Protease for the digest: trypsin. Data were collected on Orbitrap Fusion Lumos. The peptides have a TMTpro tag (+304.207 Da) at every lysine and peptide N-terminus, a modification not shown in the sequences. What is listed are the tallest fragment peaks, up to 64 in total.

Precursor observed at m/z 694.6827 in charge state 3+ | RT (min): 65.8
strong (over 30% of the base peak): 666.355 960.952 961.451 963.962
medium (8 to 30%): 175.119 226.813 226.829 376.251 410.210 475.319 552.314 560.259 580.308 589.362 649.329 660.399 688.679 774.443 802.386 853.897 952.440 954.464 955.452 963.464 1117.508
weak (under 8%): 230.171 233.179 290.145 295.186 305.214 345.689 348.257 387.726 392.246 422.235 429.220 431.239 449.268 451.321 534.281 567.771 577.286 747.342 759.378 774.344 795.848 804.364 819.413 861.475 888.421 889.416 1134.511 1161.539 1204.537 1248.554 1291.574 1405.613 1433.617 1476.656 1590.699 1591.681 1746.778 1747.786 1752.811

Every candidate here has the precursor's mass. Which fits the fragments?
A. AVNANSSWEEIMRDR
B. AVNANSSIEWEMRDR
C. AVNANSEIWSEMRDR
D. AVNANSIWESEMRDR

AVNANSSWEEIMRDR, listed as A. b and y ions with a match: 17 for A, 14 for B, 13 for C and 13 for D.

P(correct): 0.99
Assigned peaks: 175.119: y1, 589.362: b3, 954.464: b14++, 376.251: b1, 660.399: b4, 802.386: y6-NH3, 475.319: b2, 853.897: y14++, 688.679: prec-H2O+++, 410.210: y6++, 560.259: y4-NH3, 774.443: b5, 1117.508: y8-NH3, 345.689: y5++, 1590.699: y13-NH3, 1291.574: y10-NH3, 1204.537: y9-NH3, 305.214: whole tag, 804.364: y13++, 290.145: y2, 1405.613: y11-NH3, 861.475: b6, 819.413: y6, 567.771: y8++, 747.342: y12++, 348.257: a1, 1476.656: y12-NH3, 795.848: y13-NH3++, 429.220: y3-NH3, 577.286: y4